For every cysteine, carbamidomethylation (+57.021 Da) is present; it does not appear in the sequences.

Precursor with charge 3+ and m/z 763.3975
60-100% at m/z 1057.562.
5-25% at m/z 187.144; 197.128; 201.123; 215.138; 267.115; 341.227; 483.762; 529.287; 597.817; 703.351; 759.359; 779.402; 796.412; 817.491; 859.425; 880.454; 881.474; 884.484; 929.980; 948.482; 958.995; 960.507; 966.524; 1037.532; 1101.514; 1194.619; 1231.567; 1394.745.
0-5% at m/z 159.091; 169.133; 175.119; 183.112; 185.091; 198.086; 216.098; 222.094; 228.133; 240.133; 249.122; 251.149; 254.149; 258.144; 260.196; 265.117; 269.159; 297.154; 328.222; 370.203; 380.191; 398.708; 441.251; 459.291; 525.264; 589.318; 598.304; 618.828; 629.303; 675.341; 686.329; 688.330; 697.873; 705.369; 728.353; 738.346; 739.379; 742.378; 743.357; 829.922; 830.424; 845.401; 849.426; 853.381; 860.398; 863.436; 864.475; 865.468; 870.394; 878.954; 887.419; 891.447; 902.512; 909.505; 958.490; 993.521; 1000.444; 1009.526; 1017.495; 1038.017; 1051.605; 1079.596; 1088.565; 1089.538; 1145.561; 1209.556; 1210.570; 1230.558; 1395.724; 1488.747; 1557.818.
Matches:
* LTGTGVTTYSLHPGSINTELAR 0.99
Modified residues: none | Theoretical neutral mass: 2287.1808 Da | Error: -4.4 ppm | Matched intensity: 52% | From protein: RDH12 (MEDL_53201, A0A8S3UEN6) | Protein positions: 229-250 | Protein's organism: Mytilus edulis
Fragment assignments:
1057.562,y10
1194.619,y11
880.454,y16++
960.507,y9
1394.745,y13
1037.532,y20++
187.144,a2
597.817,y11++
215.138,b2
529.287,y10++
779.402,y14++
341.227,y3-H2O
929.980,y17++
201.123,int(VT)
197.128,b2-H2O
958.490,y18++
830.424,y15++ 13C
175.119,y1
258.144,int(TGV)
216.098,int(NT)
198.086,int(NT-H2O)
697.873,y13++
240.133,int(TGV-H2O)
1557.818,y14
265.117,int(TY)
228.133,int(IN)
829.922,y15++
251.149,int(LH)
254.149,b3-H2O
183.112,int(VT-H2O)

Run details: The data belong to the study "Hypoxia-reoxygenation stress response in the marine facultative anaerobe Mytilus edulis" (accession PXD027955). Sample origin: Mytilus edulis. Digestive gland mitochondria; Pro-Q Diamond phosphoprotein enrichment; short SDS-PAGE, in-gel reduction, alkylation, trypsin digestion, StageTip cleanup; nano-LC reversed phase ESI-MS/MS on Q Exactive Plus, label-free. Sample details: material: digestive gland mitochondria; extract: phosphoprotein enrichment; treatment: normoxic control. The protein sample was treated with trypsin for digestion.